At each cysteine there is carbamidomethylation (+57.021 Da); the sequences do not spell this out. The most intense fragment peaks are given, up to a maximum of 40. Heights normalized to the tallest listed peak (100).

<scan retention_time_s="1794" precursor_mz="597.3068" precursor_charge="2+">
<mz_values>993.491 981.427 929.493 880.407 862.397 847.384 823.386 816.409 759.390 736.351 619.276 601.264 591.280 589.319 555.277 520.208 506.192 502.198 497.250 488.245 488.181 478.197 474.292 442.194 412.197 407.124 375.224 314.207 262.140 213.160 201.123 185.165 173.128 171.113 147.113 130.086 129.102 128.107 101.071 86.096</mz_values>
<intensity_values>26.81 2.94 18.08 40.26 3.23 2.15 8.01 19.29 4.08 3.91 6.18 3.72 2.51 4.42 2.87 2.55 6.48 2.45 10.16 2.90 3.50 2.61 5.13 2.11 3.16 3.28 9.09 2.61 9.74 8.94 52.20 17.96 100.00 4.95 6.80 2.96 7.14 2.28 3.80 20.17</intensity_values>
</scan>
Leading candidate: TVIGSM[+15.9949]DVIDK
Confidence: secure
PTMs: oxidation on M6
Elemental formula: C50H88N12O19S
Explained intensity: 90%
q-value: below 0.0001
Precursor neutral mass: 1192.599 Da
Order not shown by the fragments: T1-V2
Interpreted peaks: 86.096: Imm-L/I | 129.102: y1-H2O | 130.086: y1-NH3 | 147.113: y1 | 171.113: internal-IG | 173.128: a2 | 185.165: internal-VI-CO | 201.123: b2 | 213.160: internal-VI | 262.140: y2 | 314.207: b3 | 375.224: y3 | 407.124: internal-GSM[+15.9949]D | 412.197: y7++ | 474.292: y4 | 488.245: y9-H2O++ | 497.250: y9++ | 589.319: y5 | 736.351: y6 | 759.390: y7-CH4SO | 816.409: y8-CH4SO | 823.386: y7 | 862.397: y8-H2O | 880.407: y8 | 929.493: y9-CH4SO | 993.491: y9

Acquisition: The biological material was derived from Prevotella intermedia ATCC 25611 = DSM 20706. The sample: strain: ATCC 25611; medium: brain-heart infusion and tryptic soy broth with hemin, vitamin K and cysteine; time: 24 h growth. Peptides were produced with trypsin as the protease. Acquisition was done on Orbitrap Fusion Lumos.